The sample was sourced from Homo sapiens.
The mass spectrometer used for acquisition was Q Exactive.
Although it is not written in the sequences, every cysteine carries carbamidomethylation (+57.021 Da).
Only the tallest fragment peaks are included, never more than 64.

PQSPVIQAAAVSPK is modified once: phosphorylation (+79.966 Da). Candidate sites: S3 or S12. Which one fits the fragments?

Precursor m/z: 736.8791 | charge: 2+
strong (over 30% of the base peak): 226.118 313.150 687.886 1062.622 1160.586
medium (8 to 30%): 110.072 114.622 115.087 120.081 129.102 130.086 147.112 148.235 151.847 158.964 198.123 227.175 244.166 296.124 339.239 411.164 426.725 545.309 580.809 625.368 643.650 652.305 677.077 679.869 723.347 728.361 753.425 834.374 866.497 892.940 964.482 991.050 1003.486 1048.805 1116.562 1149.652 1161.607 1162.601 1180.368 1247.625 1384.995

The ion evidence from b3 at 313.150, y11(2+) at 580.809 and y11 at 1160.586 matches a modified S12 and not a modification on S3. PQSPVIQAAAVS(+79.97)PK, modified at S12.

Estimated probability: 99%
Ion assignments:
b2 226.118
b3 313.150
precursor-98(2+) 687.886
y11 1160.586
y12-98 1149.652
y12 1247.625
y1-18 129.102
y2 244.166
a2 198.123
y11(2+) 580.809
y9 964.482
precursor-17(2+) 728.361
y8-17 834.374
b3-17 296.124
y1 147.112
y6 652.305
y7-98 625.368
y9-98 866.497
y11 isotope 1161.607
y7 723.347
y1-17 130.086
y8-98 753.425
y3 411.164